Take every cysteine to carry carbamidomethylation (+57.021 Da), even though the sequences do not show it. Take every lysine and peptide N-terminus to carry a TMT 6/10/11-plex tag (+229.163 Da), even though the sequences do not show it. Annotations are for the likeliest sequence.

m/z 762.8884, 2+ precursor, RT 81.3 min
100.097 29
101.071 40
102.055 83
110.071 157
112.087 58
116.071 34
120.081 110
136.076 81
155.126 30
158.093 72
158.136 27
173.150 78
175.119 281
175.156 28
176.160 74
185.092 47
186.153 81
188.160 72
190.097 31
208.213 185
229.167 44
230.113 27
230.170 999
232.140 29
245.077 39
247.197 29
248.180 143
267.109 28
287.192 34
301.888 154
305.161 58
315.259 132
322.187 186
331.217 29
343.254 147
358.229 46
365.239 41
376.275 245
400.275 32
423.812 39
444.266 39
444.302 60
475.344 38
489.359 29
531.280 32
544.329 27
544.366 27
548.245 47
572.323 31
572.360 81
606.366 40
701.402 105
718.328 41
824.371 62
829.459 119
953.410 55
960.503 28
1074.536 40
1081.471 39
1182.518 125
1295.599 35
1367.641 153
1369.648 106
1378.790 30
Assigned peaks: y1 = 175.119 | y2 = 322.187 | y6 = 824.371 | y7 = 953.410 | y8 = 1081.471 | y9 = 1182.518 | b1 = 343.254 | b2 = 444.302 | b3 = 572.360 | b4 = 701.402 | b5 = 829.459 | b6 = 960.503 | b7 = 1074.536 | y1-NH3 = 158.093 | y2-NH3 = 305.161 | y4-NH3 = 548.245 | a1 = 315.259 | a3 = 544.366 | immonium Q = 101.071 | immonium E = 102.055 | immonium R-NH3 = 112.087 | immonium F = 120.081 | tag ion = 230.170
Best candidate: ITQEQMNEFR
Assignment confidence: 99%
Alternatives: nothing close
PTMs: only the fixed ones | Monoisotopic mass: 1523.7605 Da | Precursor error: +1.1 ppm | Share of listed intensity explained: 54% | Backbone bonds with an ion: 9 of 9 | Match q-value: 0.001 | Source protein: Alpha-actinin-2 (Actn2, Q9JI91) | Neutral mass: 1523.762 Da | Cleavage: one end was not made by the enzyme | Order not shown by the fragments: none

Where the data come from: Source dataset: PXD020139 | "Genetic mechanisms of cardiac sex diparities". Sample species: Mus musculus. Sample details: material: heart; mixed conditions: sexes and strains or genotypes in one TMT set; fraction: 3. Cleaved with trypsin. Instrument: Q Exactive HF (fragmentation by HCD).